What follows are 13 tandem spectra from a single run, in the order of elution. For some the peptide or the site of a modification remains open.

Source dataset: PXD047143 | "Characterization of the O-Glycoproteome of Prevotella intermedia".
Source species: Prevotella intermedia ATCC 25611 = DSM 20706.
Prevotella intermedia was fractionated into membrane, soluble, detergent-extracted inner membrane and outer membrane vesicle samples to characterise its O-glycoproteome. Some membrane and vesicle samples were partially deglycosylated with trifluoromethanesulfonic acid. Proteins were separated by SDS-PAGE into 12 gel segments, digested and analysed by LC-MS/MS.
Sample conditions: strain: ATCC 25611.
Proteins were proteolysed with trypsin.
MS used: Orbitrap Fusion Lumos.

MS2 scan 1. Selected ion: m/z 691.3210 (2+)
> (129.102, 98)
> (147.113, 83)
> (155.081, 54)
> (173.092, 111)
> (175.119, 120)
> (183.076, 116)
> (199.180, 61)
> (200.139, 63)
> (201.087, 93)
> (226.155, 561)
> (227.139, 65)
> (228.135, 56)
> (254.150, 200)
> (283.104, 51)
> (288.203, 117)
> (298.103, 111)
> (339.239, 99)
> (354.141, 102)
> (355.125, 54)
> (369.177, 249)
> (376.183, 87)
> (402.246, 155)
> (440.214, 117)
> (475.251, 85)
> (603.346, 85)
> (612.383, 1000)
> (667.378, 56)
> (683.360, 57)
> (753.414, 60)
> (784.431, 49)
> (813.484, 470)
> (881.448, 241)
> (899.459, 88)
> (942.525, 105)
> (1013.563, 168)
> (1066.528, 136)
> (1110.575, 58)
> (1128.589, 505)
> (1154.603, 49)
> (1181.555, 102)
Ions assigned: 175.12 -> y1 +R, 288.20 -> y2 +I, 402.25 -> y3 +N, 612.38 -> y5 +PL, 784.43 -> y7 +GD, 881.45 -> y8 +D(-h2o), 1066.53 -> y10 +GQ, 1181.56 -> y11 +D, 201.09 -> b2 +EA, 183.08 -> b2-H2O, 298.10 -> b3-H2O, 355.13 -> b4-H2O, 173.09 -> a2, 283.10 -> internal GQD(-h2o), 440.21 -> internal DPLN
Candidate peptides:
1. EADGQD(-h2o)GDPLNIR, probability 85%
2. another sequence or form, probability 15%
Molecular formula: C56H88N18O23 | Theoretical neutral mass: 1380.6270 Da | Mass error: +0.3 ppm | Explained intensity: 42% | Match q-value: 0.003

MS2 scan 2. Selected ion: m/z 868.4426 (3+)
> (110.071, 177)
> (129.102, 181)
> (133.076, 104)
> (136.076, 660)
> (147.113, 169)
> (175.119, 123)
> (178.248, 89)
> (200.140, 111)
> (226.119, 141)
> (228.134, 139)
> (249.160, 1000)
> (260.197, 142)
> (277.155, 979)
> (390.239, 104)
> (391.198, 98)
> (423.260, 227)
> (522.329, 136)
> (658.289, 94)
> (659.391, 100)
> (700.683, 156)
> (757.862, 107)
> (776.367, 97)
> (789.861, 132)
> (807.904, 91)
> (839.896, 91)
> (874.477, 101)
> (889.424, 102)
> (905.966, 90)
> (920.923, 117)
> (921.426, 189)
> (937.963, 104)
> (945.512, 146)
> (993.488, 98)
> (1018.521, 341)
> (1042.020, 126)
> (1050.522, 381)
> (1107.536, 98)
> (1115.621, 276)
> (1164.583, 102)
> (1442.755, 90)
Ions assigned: 147.11 -> y1 +K, 260.20 -> y2 +L, 423.26 -> y3 +Y, 522.33 -> y4 +V, 659.39 -> y5 +H, 874.48 -> y7 +SQ, 945.51 -> y8 +A, 1115.62 -> y10 +GL, 1442.76 -> y12 +W(kyn)H, 937.96 -> y16(2+), 1050.52 -> y18(2+) +PQ, 1107.54 -> y19(2+) +N, 277.16 -> b2 +IY, 390.24 -> b3 +L, 129.10 -> y1-H2O, 905.97 -> y16-CH4SO(2+), 993.49 -> y17-NH3(2+), 1018.52 -> y18-CH4SO(2+), 249.16 -> a2, 200.14 -> internal LN-CO, 226.12 -> internal PQ, 228.13 -> internal LN, 391.20 -> internal YLN, 658.29 -> internal PQGM(ox)LD, 110.07 -> imm H, 136.08 -> imm Y
Candidate peptides:
1. IYLNPQGM(ox)LDW(kyn)HGLASQHVYLK, probability 85%
2. another sequence or form, probability 15%
Molecular formula: C119H179N31O33S | Theoretical neutral mass: 2602.3002 Da | Mass error: +2.2 ppm | Explained intensity: 79% | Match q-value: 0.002

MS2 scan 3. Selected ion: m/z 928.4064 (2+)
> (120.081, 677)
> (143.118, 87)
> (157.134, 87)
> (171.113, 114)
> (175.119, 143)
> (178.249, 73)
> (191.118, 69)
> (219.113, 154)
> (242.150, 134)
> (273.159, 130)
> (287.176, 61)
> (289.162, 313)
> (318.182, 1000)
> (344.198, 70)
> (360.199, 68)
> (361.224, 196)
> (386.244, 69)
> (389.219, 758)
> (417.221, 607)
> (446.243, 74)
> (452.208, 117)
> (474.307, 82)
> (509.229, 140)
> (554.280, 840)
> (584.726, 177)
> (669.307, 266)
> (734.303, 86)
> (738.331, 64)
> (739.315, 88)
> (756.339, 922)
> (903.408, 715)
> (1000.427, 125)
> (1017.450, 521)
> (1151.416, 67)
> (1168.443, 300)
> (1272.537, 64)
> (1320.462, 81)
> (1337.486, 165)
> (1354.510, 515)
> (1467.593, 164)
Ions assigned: 175.12 -> y1 +R, 289.16 -> y2 +N, 360.20 -> y3 +A, 417.22 -> y4 +G, 554.28 -> y5 +H, 669.31 -> y6 +D, 756.34 -> y7 +S, 903.41 -> y8 +F, 452.21 -> y8(2+), 1017.45 -> y9 +N, 509.23 -> y9(2+), 1168.44 -> y10 +C(triox), 584.73 -> y10(2+), 1354.51 -> y12 +GE, 1467.59 -> y13 +I, 734.30 -> y13(2+), 171.11 -> b2 +GL, 318.18 -> b3 +F, 389.22 -> b4 +A, 738.33 -> y7-H2O, 739.32 -> y7-NH3, 1000.43 -> y9-NH3, 1151.42 -> y10-NH3, 1337.49 -> y12-NH3, 143.12 -> a2, 361.22 -> a4, 191.12 -> internal FA-CO, 219.11 -> internal FA, 242.15 -> internal AIG, 120.08 -> imm F
Candidate peptides:
1. GLFAIGEC(triox)NFSDHGANR, probability 90%
Molecular formula: C77H114N24O28S | Theoretical neutral mass: 1854.7955 Da | Mass error: +1.5 ppm | Explained intensity: 92% | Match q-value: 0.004

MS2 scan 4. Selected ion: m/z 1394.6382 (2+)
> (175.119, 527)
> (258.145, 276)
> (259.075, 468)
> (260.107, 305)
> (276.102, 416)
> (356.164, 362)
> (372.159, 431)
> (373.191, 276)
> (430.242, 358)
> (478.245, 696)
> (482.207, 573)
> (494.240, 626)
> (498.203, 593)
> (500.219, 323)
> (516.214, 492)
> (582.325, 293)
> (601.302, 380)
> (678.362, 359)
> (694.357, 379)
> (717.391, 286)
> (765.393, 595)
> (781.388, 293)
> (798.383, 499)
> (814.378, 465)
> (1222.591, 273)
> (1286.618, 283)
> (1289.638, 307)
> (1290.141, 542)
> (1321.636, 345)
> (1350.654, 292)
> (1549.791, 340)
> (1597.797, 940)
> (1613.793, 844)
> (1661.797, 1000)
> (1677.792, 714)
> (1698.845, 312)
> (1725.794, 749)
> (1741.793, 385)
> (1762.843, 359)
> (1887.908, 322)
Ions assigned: 175.12 -> y1 +R, 478.25 -> y4 +ATM, 678.36 -> y6 +SI, 765.39 -> y7 +S, 1741.79 -> y15, 260.11 -> b2 +QM, 373.19 -> b3 +L, 1677.79 -> y15-CH4SO, 356.16 -> b3-NH3, 500.22 -> b5-NH3, 798.38 -> b8-NH3, 258.15 -> internal LSG
Candidate peptides:
1. QMLSGIQGMTPDVQNM(ox)M(diox)LSSIATMR, probability 15%
2. QMLSGIQGM(ox)TPDVQNMM(diox)LSSIATMR, probability 10%
3. another sequence or form, probability 75%

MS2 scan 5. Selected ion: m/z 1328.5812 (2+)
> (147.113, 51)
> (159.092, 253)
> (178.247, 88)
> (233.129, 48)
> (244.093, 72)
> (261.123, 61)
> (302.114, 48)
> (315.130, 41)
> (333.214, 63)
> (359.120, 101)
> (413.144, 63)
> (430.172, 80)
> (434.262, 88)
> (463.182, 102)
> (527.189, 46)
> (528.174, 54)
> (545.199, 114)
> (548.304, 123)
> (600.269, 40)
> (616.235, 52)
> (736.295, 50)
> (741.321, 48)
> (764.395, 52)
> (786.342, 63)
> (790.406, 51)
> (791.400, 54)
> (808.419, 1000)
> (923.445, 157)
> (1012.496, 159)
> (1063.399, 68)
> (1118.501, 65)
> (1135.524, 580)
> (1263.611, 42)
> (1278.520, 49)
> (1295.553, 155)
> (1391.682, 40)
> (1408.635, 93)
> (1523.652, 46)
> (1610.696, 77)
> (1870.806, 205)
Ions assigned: 147.11 -> y1 +K, 333.21 -> y3 +SV, 434.26 -> y4 +T, 548.30 -> y5 +N, 808.42 -> y7 +PY, 923.45 -> y8 +D, 1135.52 -> y10 +PD, 1295.55 -> y11 +C(cam), 1408.64 -> y12 +L, 1523.65 -> y13 +D, 1610.70 -> y14 +S, 1870.81 -> y16 +PY, 600.27 -> b5, 786.34 -> b7 +DA, 790.41 -> y7-H2O, 791.40 -> y7-NH3, 1118.50 -> y10-NH3, 1278.52 -> y11-NH3, 233.13 -> internal PY-CO, 244.09 -> internal N(deam)Q, 261.12 -> internal PY, 302.11 -> internal WN(deam), 315.13 -> internal QDA, 359.12 -> internal N(deam)QD, 430.17 -> internal WN(deam)Q, 463.18 -> internal PYSD, 545.20 -> internal WN(deam)QD, 736.30 -> internal PYSDLC(cam), 159.09 -> imm W
Candidate peptides:
1. AVWN(deam)QDAPYSDLC(cam)PDDPYNTSVK, probability 60%
2. AVWNQ(deam)DAPYSDLC(cam)PDDPYNTSVK, probability 35%

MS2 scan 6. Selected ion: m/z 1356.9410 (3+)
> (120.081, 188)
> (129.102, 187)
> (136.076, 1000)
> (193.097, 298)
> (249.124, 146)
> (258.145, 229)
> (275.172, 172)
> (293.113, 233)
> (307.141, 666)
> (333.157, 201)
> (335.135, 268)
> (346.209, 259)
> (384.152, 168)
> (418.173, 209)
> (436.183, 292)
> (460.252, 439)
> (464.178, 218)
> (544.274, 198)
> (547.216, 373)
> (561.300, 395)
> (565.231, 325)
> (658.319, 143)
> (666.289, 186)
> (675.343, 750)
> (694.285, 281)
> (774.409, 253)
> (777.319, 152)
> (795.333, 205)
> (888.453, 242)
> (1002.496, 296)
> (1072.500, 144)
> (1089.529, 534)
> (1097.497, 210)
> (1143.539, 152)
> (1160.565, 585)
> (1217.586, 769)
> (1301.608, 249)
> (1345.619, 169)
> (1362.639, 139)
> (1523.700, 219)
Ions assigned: 275.17 -> y2 +QK, 346.21 -> y3 +A, 460.25 -> y4 +N, 561.30 -> y5 +T, 675.34 -> y6 +N, 774.41 -> y7 +V, 888.45 -> y8 +N, 1002.50 -> y9 +N, 1089.53 -> y10 +S, 1160.57 -> y11 +A, 335.14 -> b4, 464.18 -> b5 +E, 565.23 -> b6 +T, 129.10 -> y1-H2O, 258.15 -> y2-NH3, 544.27 -> y5-NH3, 658.32 -> y6-NH3, 1072.50 -> y10-NH3, 1143.54 -> y11-NH3, 1301.61 -> y22-H2O(2+), 547.22 -> b6-H2O, 694.29 -> b7-H2O, 795.33 -> b8-H2O, 307.14 -> a4, 436.18 -> a5, 249.12 -> internal TF, 293.11 -> internal YE, 120.08 -> imm F, 136.08 -> imm Y
Candidate peptides:
1. GGGYETFTFGDGLM(ox)LSHYAYDKYTW(diox)ASNNVNTNAQK, probability 30%
2. another sequence or form, probability 70%

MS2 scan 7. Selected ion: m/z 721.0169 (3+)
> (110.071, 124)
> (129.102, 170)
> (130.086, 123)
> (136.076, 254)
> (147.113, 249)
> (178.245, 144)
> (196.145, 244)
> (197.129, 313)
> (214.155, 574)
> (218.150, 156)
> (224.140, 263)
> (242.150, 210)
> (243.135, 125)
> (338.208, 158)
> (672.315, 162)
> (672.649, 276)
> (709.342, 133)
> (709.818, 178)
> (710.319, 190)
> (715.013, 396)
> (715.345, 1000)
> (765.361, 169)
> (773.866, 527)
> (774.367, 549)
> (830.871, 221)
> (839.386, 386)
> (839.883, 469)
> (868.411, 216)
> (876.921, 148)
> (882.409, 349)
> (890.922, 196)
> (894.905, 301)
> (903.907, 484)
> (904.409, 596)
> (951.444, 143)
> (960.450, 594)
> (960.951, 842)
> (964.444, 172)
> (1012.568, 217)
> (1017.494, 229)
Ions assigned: 147.11 -> y1 +K, 218.15 -> y2 +A, 773.87 -> y13(2+), 839.39 -> y14(2+) +M, 903.91 -> y15(2+) +E, 960.45 -> y16(2+) +I, 242.15 -> b2 +QL, 129.10 -> y1-H2O, 130.09 -> y1-NH3, 830.87 -> y14-NH3(2+), 894.91 -> y15-H2O(2+), 951.44 -> y16-H2O(2+), 224.14 -> b2-H2O, 338.21 -> b3-NH3, 214.16 -> a2, 715.01 -> prec-H2O(3+), 715.35 -> prec-NH3(3+), 243.14 -> internal IE, 136.08 -> imm Y, 774.37 -> y13(2+) iso1, 839.88 -> y14(2+) iso1, 904.41 -> y15(2+) iso1, 960.95 -> y16(2+) iso1
Candidate peptides:
1. QLIEMPALNYQVVNEYAK, carrying a potassium ion in place of a proton (+37.956 Da) at an undetermined site, probability 40%
2. another sequence or form, probability 60%

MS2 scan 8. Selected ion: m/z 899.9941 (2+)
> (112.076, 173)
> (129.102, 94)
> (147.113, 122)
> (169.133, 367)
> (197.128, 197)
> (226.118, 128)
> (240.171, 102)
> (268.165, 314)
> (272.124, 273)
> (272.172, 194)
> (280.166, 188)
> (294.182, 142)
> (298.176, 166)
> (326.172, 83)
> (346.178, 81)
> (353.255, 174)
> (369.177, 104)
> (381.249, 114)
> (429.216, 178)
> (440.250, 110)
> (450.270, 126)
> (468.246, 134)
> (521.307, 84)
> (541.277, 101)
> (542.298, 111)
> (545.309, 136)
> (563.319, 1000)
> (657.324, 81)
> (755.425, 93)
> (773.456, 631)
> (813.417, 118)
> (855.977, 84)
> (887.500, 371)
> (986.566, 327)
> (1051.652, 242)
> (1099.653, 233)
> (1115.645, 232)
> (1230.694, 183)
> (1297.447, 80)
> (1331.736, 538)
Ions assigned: 147.11 -> y1 +K, 294.18 -> y2 +F, 563.32 -> y5 +PAT, 773.46 -> y7 +PL, 887.50 -> y8 +N, 986.57 -> y9 +V, 1099.65 -> y10 +L, 1230.69 -> y11 +M, 1331.74 -> y12 +T, 272.12 -> b2 +K(fo)D, 369.18 -> b3 +P, 468.25 -> b4 +V, 813.42 -> b7 +TML, 545.31 -> y5-H2O, 755.43 -> y14-H2O(2+), 129.10 -> a1, 440.25 -> a4, 169.13 -> internal PV-CO, 197.13 -> internal PV, 280.17 -> internal PVT-H2O, 298.18 -> internal PVT, 346.18 -> internal TML, 429.22 -> internal PVTM, 542.30 -> internal PVTML
Candidate peptides:
1. K(fo)DPVTMLVNPLPATFK, probability 90%
Molecular formula: C83H135N19O23S | Theoretical neutral mass: 1797.9699 Da | Mass error: +2.1 ppm | Explained intensity: 72%

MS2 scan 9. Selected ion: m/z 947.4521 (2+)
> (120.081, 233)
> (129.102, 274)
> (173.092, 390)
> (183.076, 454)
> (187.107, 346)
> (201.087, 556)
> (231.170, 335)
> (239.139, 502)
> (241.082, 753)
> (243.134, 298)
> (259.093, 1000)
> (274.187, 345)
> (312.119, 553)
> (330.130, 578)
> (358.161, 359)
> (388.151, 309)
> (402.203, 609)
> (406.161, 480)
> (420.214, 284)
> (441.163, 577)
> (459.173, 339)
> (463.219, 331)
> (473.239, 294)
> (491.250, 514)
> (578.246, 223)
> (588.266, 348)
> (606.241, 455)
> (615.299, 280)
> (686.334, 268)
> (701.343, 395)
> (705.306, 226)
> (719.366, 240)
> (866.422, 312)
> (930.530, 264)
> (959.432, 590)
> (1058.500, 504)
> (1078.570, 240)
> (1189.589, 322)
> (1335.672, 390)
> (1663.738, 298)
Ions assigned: 231.17 -> y2 +VL, 1189.59 -> y11, 201.09 -> b2 +EA, 330.13 -> b3 +E, 459.17 -> b4 +E, 606.24 -> b5 +F, 705.31 -> b6 +V, 1663.74 -> b15, 183.08 -> b2-H2O, 312.12 -> b3-H2O, 441.16 -> b4-H2O, 173.09 -> a2, 578.25 -> a5, 358.16 -> internal VE(me)D, 388.15 -> internal EEF-H2O, 406.16 -> internal EEF, 120.08 -> imm F
Candidate peptides:
1. EAEEFVE(me)DIKDAASDVL, probability 15%
2. EAEEFVEDIKD(me)AASDVL, probability 10%
3. EAEEFVEDIKDAASD(me)VL, probability 10%
4. another sequence or form, probability 65%

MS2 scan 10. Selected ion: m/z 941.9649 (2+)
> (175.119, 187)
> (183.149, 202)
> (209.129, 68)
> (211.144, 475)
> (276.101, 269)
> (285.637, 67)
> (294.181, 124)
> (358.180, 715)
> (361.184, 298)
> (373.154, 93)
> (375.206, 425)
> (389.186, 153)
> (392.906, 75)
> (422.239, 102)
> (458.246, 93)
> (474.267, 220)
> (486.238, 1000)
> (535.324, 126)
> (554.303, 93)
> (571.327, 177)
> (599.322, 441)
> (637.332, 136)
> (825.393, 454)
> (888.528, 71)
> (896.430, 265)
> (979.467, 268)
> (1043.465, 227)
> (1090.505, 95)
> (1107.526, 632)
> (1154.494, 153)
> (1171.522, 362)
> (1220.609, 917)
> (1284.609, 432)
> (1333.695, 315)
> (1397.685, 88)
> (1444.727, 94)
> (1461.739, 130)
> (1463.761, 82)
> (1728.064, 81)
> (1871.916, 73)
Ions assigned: 175.12 -> y1 +R, 361.18 -> y3 +GE, 474.27 -> y4 +L, 637.33 -> y5 +Y, 825.39 -> y7 +GM, 896.43 -> y8 +A, 1043.47 -> y9 +M(ox), 1171.52 -> y10 +Q, 1284.61 -> y11 +I, 1397.69 -> y12 +I, 358.18 -> b3 +(ac)-LAM, 486.24 -> b4 +Q, 599.32 -> b5 +I, 979.47 -> y9-CH4SO, 1107.53 -> y10-CH4SO, 1154.49 -> y10-NH3, 1220.61 -> y11-CH4SO, 1333.70 -> y12-CH4SO, 209.13 -> b2-H2O, 458.25 -> a4, 571.33 -> a5, 276.10 -> internal QM(ox), 389.19 -> internal IQM(ox)
Candidate peptides:
1. (ac)-LAMQIIQM(ox)AGMYLGER, probability 85%
2. another sequence or form, probability 15%
Molecular formula: C81H135N21O24S3 | Theoretical neutral mass: 1881.9151 Da | Mass error: +0.1 ppm | Explained intensity: 77% | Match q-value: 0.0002

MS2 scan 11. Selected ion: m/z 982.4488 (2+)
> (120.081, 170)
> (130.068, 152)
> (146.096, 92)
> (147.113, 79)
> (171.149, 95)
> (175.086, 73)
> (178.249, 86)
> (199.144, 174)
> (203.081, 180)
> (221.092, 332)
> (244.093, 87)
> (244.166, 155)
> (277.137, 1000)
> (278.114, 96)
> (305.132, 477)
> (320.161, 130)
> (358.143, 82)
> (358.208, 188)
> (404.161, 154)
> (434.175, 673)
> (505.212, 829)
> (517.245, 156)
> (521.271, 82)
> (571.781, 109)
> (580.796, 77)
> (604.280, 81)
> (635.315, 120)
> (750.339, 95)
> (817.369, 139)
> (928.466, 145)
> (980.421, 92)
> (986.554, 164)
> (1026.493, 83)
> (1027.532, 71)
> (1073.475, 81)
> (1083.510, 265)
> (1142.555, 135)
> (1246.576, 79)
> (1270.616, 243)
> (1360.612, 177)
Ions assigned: 147.11 -> y1 +K, 244.17 -> y2 +P, 358.21 -> y3 +N, 521.27 -> y4 +Y, 635.32 -> y5 +N, 750.34 -> y6 +D, 1026.49 -> y8 +YI, 1083.51 -> y9 +G, 1246.58 -> y10 +Y, 1360.61 -> y11 +N, 305.13 -> b2 +(+26)-FM, 434.18 -> b3 +E, 505.21 -> b4 +A, 604.28 -> b5 +V, 146.10 -> a1, 277.14 -> a2, 221.09 -> internal YG, 278.11 -> internal NY, 120.08 -> imm F
Candidate peptides:
1. (+26)-FMEAVNYGYIDNYNPK, probability 90%
Theoretical neutral mass: 1962.8822 Da | Mass error: +0.4 ppm | Explained intensity: 66% | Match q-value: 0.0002

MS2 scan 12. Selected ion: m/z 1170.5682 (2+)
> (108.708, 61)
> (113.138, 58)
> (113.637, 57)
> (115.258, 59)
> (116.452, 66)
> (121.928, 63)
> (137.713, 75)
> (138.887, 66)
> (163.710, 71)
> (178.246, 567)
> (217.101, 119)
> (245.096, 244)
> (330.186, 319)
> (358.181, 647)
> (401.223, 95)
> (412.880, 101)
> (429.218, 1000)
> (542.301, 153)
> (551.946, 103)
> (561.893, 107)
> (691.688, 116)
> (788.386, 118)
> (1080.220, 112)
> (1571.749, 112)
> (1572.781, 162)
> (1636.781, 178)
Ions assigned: 245.10 -> b2 +(ac)-MA, 358.18 -> b3 +L, 429.22 -> b4 +A, 542.30 -> b5 +L, 217.10 -> a2, 330.19 -> a3, 401.22 -> a4
Candidate peptides:
1. (ac)-MALALYPVSMQQIM(ox)DIADSGK, probability 25%
2. (ac)-MALALYPVSM(ox)QQIMDIADSGK, probability 15%
3. another sequence or form, probability 60%

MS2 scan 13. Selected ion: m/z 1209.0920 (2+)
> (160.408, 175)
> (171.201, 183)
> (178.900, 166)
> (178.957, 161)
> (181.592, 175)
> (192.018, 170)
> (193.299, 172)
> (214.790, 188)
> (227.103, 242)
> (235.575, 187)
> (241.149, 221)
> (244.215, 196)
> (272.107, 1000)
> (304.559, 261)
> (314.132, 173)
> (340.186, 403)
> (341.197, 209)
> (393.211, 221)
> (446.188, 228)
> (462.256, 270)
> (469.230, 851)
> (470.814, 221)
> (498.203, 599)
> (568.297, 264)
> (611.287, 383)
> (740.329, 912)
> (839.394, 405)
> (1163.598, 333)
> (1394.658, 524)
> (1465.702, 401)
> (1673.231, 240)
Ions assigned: 462.26 -> y4, 1163.60 -> y11, 1394.66 -> y13 +C(cam)A, 1465.70 -> y14 +A, 272.11 -> b2 +(+26)-MN, 498.20 -> b4 +PE, 611.29 -> b5 +L, 740.33 -> b6 +E, 839.39 -> b7 +V, 227.10 -> internal PE, 340.19 -> internal PEL, 469.23 -> internal PELE, 568.30 -> internal PELEV
Candidate peptides:
1. (+26)-MNPELEVLAC(cam)AGMGLTELDLSK, probability 40%
2. another sequence or form, probability 60%